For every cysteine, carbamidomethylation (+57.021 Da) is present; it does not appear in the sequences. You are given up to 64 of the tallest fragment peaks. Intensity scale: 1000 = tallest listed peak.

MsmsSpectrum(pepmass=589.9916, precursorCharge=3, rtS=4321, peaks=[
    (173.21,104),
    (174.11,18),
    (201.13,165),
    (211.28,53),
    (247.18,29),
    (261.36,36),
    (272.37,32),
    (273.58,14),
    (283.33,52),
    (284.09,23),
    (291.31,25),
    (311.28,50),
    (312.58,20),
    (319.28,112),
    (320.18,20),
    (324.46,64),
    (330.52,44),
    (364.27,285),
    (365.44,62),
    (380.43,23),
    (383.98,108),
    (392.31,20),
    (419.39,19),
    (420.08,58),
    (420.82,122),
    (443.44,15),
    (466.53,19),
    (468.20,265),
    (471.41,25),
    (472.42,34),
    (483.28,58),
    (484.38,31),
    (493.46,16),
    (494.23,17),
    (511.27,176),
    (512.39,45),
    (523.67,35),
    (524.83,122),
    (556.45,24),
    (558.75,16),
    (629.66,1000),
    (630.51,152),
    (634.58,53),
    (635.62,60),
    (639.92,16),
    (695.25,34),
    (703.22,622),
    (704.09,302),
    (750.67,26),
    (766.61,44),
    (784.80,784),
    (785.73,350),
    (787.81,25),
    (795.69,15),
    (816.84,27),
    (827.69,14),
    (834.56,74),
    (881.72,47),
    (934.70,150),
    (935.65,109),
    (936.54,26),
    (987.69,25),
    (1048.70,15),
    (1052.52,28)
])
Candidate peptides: {"SLYFPLLPAPPHYPR": "confident"}
Modifications: none
Chemical formula: C88H126N20O19
Monoisotopic mass: 1766.9508 Da
Precursor error: +1.2 ppm
Explained intensity: 62%
Bonds covered: 6 of 14
Taxon: Sus scrofa
Precursor neutral mass: 1766.953 Da
Stretches of unproven order: S1-L2, P5-L7, P8-A9, P10-Y13, P14-R15
Peak labels: a2 (173.21), b2 (201.13), y2 (272.37), b3 (364.27), b3 isotope (365.44), y6 2+ (383.98), y8 2+ (468.20), b4 (511.27), b4 isotope (512.39), y11 2+ (629.66), y12 2+ (703.22), y6 (766.61), y13 2+ (784.80), b7 (834.56), y8 (934.70), y8 isotope (935.65)

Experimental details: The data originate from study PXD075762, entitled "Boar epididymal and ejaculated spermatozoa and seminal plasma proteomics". The biological source of the sample is Sus scrofa domesticus. Sample conditions: strain: Pietrain; material: epididymal spermatozoa; health: mature fertile; fraction: gel band 18; extract: SDS extraction, SDS-PAGE in-gel tryptic digest. The proteins underwent trypsin digestion. Instrument and fragmentation method: LTQ Orbitrap Velos, CID. Fragment masses are of low resolution, good to about 0.5 m/z.